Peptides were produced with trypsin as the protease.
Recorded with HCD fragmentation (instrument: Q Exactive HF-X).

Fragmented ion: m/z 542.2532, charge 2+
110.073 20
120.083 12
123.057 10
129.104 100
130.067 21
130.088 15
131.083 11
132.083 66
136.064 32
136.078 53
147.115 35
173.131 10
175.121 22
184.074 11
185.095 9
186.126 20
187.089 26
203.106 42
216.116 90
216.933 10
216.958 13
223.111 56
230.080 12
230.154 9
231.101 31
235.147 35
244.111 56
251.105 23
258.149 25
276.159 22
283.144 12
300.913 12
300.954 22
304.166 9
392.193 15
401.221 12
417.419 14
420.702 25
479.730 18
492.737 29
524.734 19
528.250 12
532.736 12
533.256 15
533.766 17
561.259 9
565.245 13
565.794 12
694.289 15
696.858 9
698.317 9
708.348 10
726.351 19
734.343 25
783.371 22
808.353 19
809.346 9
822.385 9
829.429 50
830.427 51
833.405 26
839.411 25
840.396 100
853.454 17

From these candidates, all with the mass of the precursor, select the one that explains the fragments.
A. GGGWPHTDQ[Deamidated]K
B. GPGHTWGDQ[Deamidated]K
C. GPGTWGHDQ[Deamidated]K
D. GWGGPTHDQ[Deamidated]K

D

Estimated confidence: confident
Ions assigned: 129.104 is y1-H2O, 840.396 is y8, 216.116 is a2, 244.111 is b2, 147.115 is y1, 258.149 is y2-H2O, 420.702 is y8++, 783.371 is y7, 276.159 is y2, 110.073 is H immonium, 726.351 is y6, 808.353 is b8, 130.088 is y1-NH3, 392.193 is y7++, 528.250 is y4, 708.348 is y6-H2O, 822.385 is y8-H2O